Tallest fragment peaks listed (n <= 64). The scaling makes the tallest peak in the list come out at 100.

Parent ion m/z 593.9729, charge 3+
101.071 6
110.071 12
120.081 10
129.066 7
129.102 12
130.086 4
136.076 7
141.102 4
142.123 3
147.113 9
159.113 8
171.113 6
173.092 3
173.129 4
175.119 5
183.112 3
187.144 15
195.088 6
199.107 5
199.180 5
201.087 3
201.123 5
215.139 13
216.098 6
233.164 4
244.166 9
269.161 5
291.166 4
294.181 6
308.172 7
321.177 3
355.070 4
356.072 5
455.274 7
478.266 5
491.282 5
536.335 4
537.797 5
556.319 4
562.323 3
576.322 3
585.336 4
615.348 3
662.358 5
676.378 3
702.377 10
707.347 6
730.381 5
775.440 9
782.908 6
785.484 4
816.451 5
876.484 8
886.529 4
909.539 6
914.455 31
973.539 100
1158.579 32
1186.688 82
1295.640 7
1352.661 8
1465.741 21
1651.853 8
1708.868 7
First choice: AGSVLGHPFPDSGPAVGSK (prob. 0.99)
Mods: none
Chemical formula: C79H122N22O25
Calculated mass: 1778.8951 Da
Precursor error: +1.0 ppm
Share of listed intensity explained: 34%
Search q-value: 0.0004
Measured neutral mass: 1778.897 Da
Assigned peaks: 101.071 = a2, 110.071 = imm(H), 120.081 = imm(F), 129.066 = b2, 129.102 = y1-H2O, 130.086 = y1-NH3, 147.113 = y1, 216.098 = b3, 291.166 = y3, 308.172 = y7^2+, 615.348 = y7, 702.377 = y8, 782.908 = y16^2+, 914.455 = y10, 1158.579 = y12, 1295.640 = y13, 1352.661 = y14, 1465.741 = y15, 1651.853 = y17, 1708.868 = y18

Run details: Biological source: Nicotiana benthamiana. Digestion enzyme: trypsin. Where isotope peaks gave a fragment's charge, it was converted to its singly charged m/z.